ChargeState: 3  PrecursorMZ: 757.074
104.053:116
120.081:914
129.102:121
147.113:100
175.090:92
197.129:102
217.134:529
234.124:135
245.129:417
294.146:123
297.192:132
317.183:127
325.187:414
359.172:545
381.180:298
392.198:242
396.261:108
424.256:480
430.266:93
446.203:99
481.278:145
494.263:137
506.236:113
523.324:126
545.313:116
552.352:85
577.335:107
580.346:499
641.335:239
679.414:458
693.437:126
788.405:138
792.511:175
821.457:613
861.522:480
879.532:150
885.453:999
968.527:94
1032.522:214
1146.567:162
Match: VPAGVVGVISPFNFPFFLSM[Oxidation]K [99%]
Modified residues: oxidation on M20 | Molecular formula: C111H165N23O26S | Matched intensity: 93% | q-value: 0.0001 | Source protein: Benzaldehyde dehydrogenase YfmT (yfmT, O06478) | Residues: 142-162 | Organism: Bacillus subtilis | Residues whose order the peaks leave open: V1-P2, A3-G4, I9-S10, P11-F12
Peak identities:
104.053:116 imm. M
120.081:914 imm. F
129.102:121 y1-H2O+
147.113:100 y1+
175.090:92 unassigned
197.129:102 b2+
217.134:529 int PF-CO
234.124:135 unassigned
245.129:417 int PF
294.146:123 y2+
297.192:132 a4+
317.183:127 y3-CH4SO+
325.187:414 b4+
359.172:545 int PFN
381.180:298 y3+
392.198:242 int FPF
396.261:108 a5+
424.256:480 b5+
430.266:93 y4-CH4SO+
446.203:99 int SPFN
481.278:145 int PAGVVG
494.263:137 y4+
506.236:113 unassigned
523.324:126 b6+
545.313:116 unassigned
552.352:85 a7+
577.335:107 y5-CH4SO+
580.346:499 b7+
641.335:239 y5+
679.414:458 b8+
693.437:126 unassigned
788.405:138 y6+
792.511:175 unassigned
821.457:613 y7-CH4SO+
861.522:480 b10-H2O+
879.532:150 b10+
885.453:999 y7+
968.527:94 y8-CH4SO+
1032.522:214 y8+
1146.567:162 y9+

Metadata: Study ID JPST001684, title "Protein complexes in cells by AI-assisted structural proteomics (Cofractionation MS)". Sample organism: Bacillus subtilis subsp. subtilis str. 168. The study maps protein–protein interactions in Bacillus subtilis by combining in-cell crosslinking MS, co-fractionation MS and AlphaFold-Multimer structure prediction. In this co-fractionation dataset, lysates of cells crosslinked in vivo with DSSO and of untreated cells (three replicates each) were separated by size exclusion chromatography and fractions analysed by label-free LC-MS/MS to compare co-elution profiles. Recorded for this sample: strain: 168. Peptides were generated by digestion with trypsin. What were the spectra measured on? Q Exactive.